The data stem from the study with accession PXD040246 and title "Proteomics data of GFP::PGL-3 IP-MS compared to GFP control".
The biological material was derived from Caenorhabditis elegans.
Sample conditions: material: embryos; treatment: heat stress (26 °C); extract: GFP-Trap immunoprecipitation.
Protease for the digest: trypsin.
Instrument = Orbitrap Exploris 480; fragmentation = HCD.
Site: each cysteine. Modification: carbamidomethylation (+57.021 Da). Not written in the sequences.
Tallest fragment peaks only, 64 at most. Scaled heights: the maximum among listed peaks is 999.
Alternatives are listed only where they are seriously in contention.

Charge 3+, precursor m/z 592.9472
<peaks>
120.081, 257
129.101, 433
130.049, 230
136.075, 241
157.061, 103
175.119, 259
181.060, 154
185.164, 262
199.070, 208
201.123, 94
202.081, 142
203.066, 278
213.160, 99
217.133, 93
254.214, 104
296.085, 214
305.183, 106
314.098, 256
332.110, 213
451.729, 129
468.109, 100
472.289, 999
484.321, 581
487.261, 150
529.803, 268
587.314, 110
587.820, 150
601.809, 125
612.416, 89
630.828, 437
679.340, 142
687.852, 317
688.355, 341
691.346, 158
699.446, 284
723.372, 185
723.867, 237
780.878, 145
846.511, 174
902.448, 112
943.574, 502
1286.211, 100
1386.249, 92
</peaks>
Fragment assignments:
ion	m/z
imm(F)	120.081
b1	130.049
y1	175.119
internal IV-28	185.164
b2-18	199.070
internal NS	202.081
internal SD	203.066
internal IV	213.160
b3-18	314.098
b3	332.110
y8^2+	472.289
y4	484.321
y9^2+	529.803
y10^2+	587.314
y10^2+ 13C	587.820
y5	612.416
y11^2+	630.828
y12-17^2+	679.340
y12^2+	687.852
y12^2+ 13C	688.355
y6	699.446
y13^2+	723.372
y14^2+	780.878
y7	846.511
y8	943.574
Hits:
1. [Acetyl]-SSDANSDDPFSKPIVR (fairly confident, 90%)
PTMs: acetylation on the N-terminus; Elemental formula: C75H117N21O29; Monoisotopic mass: 1775.8326 Da; Error: -7.2 ppm; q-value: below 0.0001; Taxon: Caenorhabditis elegans; Measured neutral mass: 1775.820 Da; Order taken from the database: P13-V15